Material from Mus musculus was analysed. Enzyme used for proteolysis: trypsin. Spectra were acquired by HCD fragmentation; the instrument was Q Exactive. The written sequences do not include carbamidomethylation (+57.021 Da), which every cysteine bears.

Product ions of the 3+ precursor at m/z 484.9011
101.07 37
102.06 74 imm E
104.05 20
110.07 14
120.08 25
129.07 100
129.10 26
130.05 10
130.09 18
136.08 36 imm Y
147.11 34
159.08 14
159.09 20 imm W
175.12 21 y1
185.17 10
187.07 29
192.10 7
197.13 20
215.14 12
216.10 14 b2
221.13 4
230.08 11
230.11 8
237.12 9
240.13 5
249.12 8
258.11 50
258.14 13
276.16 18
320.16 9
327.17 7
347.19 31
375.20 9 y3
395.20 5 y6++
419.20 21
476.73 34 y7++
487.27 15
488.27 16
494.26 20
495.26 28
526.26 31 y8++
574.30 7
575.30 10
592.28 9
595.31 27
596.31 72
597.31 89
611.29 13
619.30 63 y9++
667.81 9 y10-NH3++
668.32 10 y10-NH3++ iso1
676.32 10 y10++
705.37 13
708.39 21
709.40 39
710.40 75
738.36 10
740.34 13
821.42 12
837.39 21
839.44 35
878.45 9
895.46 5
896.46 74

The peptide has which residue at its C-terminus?
Arginine, written R.

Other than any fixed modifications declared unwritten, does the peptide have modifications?
No, there is none to report.

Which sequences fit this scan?
TNWVYREEAER
Probability: 99%

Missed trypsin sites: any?
1 missed, following R6.

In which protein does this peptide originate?
Ephrin type-A receptor 2 (Epha2, Q03145), residues 82 to 92.

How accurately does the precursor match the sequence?
The error is +1.5 ppm relative to the theoretical m/z of 484.9004.

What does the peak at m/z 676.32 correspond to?
Assignment for m/z 676.32: y10++, i.e. the last 10 residues (NWVYREEAER), charge 2+.